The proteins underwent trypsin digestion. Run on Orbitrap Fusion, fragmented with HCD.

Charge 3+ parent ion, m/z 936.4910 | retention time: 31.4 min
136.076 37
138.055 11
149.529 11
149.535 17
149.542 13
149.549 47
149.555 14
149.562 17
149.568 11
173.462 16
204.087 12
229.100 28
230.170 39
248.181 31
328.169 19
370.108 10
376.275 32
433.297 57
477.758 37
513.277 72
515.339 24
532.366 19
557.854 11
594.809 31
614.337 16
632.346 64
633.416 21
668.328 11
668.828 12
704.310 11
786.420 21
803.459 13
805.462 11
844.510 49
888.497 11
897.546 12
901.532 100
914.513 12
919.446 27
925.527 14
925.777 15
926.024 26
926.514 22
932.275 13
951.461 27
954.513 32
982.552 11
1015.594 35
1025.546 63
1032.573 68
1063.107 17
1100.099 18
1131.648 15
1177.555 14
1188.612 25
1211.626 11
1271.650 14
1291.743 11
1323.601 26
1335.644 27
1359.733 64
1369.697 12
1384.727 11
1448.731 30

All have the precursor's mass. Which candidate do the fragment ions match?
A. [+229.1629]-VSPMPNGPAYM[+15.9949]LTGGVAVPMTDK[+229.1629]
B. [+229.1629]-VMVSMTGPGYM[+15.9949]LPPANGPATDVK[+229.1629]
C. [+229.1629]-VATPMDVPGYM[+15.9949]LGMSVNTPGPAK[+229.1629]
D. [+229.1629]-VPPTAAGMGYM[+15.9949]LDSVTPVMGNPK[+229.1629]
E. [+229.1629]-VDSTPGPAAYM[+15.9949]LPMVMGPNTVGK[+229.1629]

[+229.1629]-VDSTPGPAAYM[+15.9949]LPMVMGPNTVGK[+229.1629], option E. Matched b and y ion counts: 1 for A, 1 for B, 1 for C, 2 for D and 16 for E.

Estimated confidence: 99%
Fragment annotation:
mz,ion
376.275,y1
433.297,y2
532.366,y3
633.416,y4
844.510,y6
901.532,y7
1032.573,y8
1131.648,y9
1359.733,y11
632.346,b4
786.420,b6
954.513,b8
1025.546,b9
1188.612,b10
1335.644,b11
1448.731,b12
515.339,y3-NH3
614.337,b4-H2O
1271.650,b11-CH4SO
1384.727,b12-CH4SO
926.514,a8
229.100,PM internal
328.169,PMV internal
136.076,Imm-Y
230.170,whole tag